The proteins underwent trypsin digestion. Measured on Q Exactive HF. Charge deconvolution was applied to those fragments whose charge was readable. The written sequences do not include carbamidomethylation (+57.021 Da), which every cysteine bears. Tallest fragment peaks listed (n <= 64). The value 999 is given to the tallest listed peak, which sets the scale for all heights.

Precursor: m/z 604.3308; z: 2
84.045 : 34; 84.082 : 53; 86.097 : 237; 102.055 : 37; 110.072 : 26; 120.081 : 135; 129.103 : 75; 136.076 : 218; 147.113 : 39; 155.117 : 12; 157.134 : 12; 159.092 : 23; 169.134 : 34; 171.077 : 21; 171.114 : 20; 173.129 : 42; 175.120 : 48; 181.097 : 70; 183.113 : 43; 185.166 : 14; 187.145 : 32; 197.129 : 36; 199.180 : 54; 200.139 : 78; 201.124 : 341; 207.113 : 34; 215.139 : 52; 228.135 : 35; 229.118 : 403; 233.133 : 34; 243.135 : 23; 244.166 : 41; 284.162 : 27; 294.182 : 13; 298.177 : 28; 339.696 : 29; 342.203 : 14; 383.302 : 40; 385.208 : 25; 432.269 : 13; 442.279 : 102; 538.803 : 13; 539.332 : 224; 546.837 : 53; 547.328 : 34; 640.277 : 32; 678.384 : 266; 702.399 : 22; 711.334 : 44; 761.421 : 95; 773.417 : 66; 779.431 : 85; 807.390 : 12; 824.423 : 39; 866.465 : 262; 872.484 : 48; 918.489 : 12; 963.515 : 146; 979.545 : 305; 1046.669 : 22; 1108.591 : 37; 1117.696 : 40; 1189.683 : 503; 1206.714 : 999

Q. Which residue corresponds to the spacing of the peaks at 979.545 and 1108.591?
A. The interval measures 129.046 and matches glutamate (E), residue mass 129.043.

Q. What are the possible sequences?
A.
1. VEISTPVTSFK | near certain

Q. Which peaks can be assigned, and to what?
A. 147.113 -> y1 +K, 294.182 -> y2 +F, 678.384 -> y6, 339.696 -> y6^2+, 779.431 -> y7 +T, 866.465 -> y8 +S, 979.545 -> y9 +I, 1108.591 -> y10 +E, 229.118 -> b2 +VE, 342.203 -> b3 +I, 129.103 -> y1-H2O, 761.421 -> y7-H2O, 201.124 -> a2, 298.177 -> TPV internal, 385.208 -> STPV internal, 84.045 -> imm(E-H2O), 84.082 -> imm(K-NH3), 86.097 -> imm(L/I), 102.055 -> imm(E), 120.081 -> imm(F)

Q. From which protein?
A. Uncharacterized protein (SMACR_00202, A0A8S9A7Y5), residues 40 to 50.

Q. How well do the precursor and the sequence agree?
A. theoretical_mz=604.3321; error=-2.1 ppm.

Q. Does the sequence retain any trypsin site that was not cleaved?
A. Missed sites: 0.

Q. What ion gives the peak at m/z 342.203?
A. That peak, m/z 342.203, is b3: the first 3 residues (VEI), charge 1+.